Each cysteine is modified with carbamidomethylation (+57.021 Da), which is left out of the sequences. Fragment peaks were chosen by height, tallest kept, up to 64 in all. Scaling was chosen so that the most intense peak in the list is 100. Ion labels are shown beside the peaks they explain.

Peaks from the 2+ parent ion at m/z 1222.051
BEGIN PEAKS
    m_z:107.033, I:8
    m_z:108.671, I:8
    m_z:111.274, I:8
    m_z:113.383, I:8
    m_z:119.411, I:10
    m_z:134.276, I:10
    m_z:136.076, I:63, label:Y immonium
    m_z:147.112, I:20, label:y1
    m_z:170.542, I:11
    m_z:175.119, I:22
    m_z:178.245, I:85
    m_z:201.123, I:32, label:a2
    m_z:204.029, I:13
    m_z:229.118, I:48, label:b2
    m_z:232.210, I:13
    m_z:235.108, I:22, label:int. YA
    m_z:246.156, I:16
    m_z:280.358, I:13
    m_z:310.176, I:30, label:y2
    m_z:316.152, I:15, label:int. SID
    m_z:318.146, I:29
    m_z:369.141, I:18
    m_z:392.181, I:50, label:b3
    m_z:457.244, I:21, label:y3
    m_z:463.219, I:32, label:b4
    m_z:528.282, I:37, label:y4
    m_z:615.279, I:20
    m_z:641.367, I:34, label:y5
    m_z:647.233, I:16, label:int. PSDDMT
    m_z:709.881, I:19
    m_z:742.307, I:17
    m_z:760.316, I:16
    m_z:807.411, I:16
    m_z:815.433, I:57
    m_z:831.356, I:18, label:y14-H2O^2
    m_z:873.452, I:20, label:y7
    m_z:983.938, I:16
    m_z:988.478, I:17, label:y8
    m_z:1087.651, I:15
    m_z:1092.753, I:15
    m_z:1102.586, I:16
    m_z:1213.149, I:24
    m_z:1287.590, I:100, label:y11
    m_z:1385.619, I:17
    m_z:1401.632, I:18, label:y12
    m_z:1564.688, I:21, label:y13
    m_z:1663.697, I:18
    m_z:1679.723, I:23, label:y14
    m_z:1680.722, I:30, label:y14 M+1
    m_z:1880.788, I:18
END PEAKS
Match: DIYATSIDYNPSDDMTLAFYK
Confidence in the match: firm, 99%
Molecular formula: C110H159N23O38S
Theoretical neutral mass: 2442.0937 Da
Share of listed intensity explained: 55%
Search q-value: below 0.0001
Precursor neutral mass: 2442.087 Da
Order not shown by the fragments: D1-I2, T5-I7, P11-D13, M15-T16

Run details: Sampled organism(s): Prevotella intermedia ATCC 25611 = DSM 20706. Experimental condition: strain: ATCC 25611. The digestion used trypsin. Spectra were acquired on Orbitrap Fusion Lumos.